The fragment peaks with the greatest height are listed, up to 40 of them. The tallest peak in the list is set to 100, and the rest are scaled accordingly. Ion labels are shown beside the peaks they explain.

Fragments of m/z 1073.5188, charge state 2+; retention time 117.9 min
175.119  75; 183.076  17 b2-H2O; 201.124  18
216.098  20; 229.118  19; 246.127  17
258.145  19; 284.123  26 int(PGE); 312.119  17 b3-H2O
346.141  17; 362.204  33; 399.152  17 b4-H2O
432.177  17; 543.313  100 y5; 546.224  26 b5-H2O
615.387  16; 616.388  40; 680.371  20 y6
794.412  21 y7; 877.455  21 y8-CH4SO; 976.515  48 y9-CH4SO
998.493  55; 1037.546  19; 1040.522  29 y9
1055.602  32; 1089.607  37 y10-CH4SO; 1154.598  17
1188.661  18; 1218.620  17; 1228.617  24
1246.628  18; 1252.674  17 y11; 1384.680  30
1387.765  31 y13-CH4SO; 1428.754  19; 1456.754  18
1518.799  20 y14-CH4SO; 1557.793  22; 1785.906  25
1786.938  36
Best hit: EAESFMAQVIVM[Oxidation]NHPGEIK 0.90
Formula: C93H148N24O30S2
Cleavages seen: 5 of 18
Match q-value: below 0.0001

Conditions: Sample: Schistosoma mansoni. The sample: material: male posterior third (back end); time: adult, 45 days after mouse infection; sex: male. Protease used: trypsin.